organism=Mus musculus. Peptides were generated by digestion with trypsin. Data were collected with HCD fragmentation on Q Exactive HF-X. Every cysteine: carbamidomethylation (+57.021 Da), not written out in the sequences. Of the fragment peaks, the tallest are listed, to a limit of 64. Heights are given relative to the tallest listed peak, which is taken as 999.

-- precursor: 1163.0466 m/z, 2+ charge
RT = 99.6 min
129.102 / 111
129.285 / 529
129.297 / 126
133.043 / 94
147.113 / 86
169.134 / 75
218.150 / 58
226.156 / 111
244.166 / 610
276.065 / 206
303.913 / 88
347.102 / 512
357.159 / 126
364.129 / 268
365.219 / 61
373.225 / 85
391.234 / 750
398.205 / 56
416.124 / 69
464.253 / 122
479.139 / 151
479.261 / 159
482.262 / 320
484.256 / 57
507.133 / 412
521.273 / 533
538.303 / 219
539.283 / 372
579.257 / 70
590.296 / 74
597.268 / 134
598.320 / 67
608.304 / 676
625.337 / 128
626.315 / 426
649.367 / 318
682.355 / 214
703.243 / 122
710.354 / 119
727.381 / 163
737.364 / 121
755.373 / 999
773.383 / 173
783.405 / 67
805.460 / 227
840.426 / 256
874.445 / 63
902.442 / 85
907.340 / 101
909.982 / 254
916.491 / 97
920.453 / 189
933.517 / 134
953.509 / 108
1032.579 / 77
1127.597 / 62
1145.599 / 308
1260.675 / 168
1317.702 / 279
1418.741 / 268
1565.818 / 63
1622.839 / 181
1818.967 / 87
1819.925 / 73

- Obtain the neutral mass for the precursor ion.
  Applying (m/z − 1.00728) × 2 yields 2324.079 Da.

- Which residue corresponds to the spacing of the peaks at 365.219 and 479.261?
  gap=114.042; residue=asparagine (N); residue mass=114.043

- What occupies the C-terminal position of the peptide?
  Lysine, symbol K.

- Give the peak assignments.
  129.102 [y1-H2O], 133.043 [a1], 147.113 [y1], 218.150 [y2], 276.065 [b2], 347.102 [b3], 357.159 [CPV internal], 365.219 [y3], 479.139 [a4], 479.261 [y4], 507.133 [b4], 649.367 [y6], 783.405 [y15++], 805.460 [y8], 907.340 [b8], 909.982 [y18++], 916.491 [y9-NH3], 933.517 [y9], 1032.579 [y10], 1260.675 [y12], 1317.702 [y13], 1418.741 [y14], 1565.818 [y15], 1622.839 [y16], 1818.967 [y18]

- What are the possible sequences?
  CDACPVGFTGPMVQGVGINFAK (prob. 99%)